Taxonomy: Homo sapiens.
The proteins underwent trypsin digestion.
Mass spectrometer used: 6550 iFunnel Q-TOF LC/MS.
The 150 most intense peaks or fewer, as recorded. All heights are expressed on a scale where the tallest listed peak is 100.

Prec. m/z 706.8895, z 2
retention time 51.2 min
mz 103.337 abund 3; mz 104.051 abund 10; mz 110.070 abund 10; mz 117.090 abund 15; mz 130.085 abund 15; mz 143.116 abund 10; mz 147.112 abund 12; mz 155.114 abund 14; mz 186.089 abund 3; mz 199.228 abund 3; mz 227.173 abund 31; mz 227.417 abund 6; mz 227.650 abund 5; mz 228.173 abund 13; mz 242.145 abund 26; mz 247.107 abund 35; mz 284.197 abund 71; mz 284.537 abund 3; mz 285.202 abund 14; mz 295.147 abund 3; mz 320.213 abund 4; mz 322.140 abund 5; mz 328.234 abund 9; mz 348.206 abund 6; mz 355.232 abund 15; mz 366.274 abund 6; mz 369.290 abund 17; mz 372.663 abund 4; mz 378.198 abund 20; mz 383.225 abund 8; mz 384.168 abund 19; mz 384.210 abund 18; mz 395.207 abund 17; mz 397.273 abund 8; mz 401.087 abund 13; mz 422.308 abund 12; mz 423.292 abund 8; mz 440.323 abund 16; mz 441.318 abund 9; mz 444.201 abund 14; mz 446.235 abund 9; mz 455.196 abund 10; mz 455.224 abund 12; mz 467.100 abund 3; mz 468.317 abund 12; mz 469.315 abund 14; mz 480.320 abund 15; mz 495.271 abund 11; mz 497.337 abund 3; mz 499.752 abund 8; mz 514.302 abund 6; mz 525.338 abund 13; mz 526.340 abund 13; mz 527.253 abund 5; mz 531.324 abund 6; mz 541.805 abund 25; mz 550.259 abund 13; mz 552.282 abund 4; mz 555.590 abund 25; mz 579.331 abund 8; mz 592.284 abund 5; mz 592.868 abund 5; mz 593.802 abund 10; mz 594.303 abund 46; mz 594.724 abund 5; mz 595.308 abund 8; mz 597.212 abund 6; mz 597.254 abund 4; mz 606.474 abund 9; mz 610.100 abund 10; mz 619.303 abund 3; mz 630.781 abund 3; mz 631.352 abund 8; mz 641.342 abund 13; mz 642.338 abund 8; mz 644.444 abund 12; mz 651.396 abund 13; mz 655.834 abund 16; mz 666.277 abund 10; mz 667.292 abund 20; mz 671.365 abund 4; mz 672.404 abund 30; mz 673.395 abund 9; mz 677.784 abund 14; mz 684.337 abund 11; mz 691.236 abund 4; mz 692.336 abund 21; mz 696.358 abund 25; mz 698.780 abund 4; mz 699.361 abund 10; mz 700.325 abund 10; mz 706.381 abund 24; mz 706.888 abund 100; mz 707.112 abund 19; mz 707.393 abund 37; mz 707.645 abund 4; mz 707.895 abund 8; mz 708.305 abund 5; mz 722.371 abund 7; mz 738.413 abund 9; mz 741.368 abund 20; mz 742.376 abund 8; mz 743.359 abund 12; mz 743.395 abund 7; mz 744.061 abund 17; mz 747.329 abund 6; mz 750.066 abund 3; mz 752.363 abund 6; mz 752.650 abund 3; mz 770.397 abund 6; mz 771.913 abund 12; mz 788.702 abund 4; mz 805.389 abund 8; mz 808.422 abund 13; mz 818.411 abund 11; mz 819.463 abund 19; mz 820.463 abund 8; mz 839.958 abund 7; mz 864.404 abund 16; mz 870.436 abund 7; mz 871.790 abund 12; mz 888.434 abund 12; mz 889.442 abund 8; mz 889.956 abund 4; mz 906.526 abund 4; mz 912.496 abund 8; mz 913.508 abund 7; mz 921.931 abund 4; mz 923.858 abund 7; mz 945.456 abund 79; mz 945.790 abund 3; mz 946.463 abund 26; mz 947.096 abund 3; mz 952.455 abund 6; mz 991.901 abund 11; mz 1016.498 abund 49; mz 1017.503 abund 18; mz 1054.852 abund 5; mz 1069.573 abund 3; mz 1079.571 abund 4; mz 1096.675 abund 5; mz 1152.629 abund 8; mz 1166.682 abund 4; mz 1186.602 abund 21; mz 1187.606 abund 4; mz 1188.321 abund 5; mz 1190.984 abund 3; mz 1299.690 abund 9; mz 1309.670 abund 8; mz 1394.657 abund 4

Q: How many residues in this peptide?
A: The peptide is 13 residues long.

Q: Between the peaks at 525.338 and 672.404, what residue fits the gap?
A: The gap comes to 147.066. The residue that fits is phenylalanine (F), residue mass 147.068.

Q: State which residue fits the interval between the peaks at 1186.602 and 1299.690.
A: The observed gap, 113.088, agrees with the residue mass of leucine or isoleucine (L/I), 113.084.

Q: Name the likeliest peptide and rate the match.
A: LLGLAGFFPLHPM
Chance of being right: 0.99

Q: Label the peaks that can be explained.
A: [(104.051, "imm. M"), (110.070, "imm. H"), (227.173, "b2"), (247.107, "y2"), (284.197, "b3"), (285.202, "b3 M+1"), (355.232, "internal LGLA"), (384.168, "y3"), (397.273, "b4"), (440.323, "a5"), (468.317, "b5"), (495.271, "internal FPLH"), (525.338, "b6"), (593.802, "y11(2+)"), (594.303, "y5"), (595.308, "y5 M+1"), (672.404, "b7"), (706.888, "prec(2+)"), (707.393, "prec(2+) M+1"), (707.895, "prec(2+) M+2"), (741.368, "y6"), (742.376, "y6 M+1"), (819.463, "b8"), (820.463, "b8 M+1"), (888.434, "y7"), (889.442, "y7 M+1"), (945.456, "y8"), (946.463, "y8 M+1"), (1016.498, "y9"), (1017.503, "y9 M+1"), (1166.682, "b11"), (1186.602, "y11"), (1187.606, "y11 M+1"), (1299.690, "y12")]

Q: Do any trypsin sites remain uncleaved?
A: None were missed.

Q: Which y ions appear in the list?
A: y2, y3, y5, y6, y7, y8, y9, y11 and y12.

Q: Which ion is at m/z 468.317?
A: m/z 468.317 is due to b5, that is, the first 5 residues (LLGLA), charge 1+.

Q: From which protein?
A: Small ribosomal subunit protein bS16m (MRPS16, Q9Y3D3), residues 90 to 102.